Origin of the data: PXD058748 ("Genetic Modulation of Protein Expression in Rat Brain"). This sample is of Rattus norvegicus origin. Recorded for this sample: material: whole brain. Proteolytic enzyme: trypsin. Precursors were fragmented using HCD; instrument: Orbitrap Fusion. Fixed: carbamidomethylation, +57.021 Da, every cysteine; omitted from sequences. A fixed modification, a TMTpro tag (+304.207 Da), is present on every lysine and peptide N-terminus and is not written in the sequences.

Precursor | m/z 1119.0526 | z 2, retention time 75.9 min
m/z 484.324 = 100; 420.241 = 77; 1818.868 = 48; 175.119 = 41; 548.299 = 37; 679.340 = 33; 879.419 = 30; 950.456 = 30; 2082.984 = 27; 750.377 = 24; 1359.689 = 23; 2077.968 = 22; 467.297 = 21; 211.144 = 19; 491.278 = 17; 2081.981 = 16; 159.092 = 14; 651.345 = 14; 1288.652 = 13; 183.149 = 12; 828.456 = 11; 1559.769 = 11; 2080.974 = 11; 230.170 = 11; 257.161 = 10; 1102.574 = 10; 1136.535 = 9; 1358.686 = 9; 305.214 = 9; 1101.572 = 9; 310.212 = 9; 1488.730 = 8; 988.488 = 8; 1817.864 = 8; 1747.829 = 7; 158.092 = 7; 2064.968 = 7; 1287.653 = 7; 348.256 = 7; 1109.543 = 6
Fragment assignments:
* 175.119 = y1
* 484.324 = y4
* 828.456 = y7
* 988.488 = y8
* 1101.572 = y9
* 1287.653 = y10
* 1358.686 = y11
* 1817.864 = y16
* 420.241 = b1
* 491.278 = b2
* 548.299 = b3
* 679.340 = b4
* 750.377 = b5
* 879.419 = b6
* 950.456 = b7
* 1136.535 = b8
* 158.092 = y1-NH3
* 257.161 = y2-NH3
* 467.297 = y4-NH3
* 651.345 = a4
* 183.149 = internal PL-CO
* 211.144 = internal PL
* 310.212 = internal PLV
* 159.092 = imm(W)
* 305.214 = whole tag
* 1102.574 = y9 13C
Plausible peptides:
1) DAGMAEAWLCSQEPLVR (0.99)
Mods: only the fixed ones
Formula: C90[13C]7H154N24[15N]2O30S2
Monoisotopic mass: 2236.0941 Da
Mass error: -1.5 ppm
Explained intensity: 73%
Protein: Spectrin beta chain, non-erythrocytic 2 (Sptbn2, Q9QWN8)
Order not fixed by the main ion series: S11-E13, P14-V16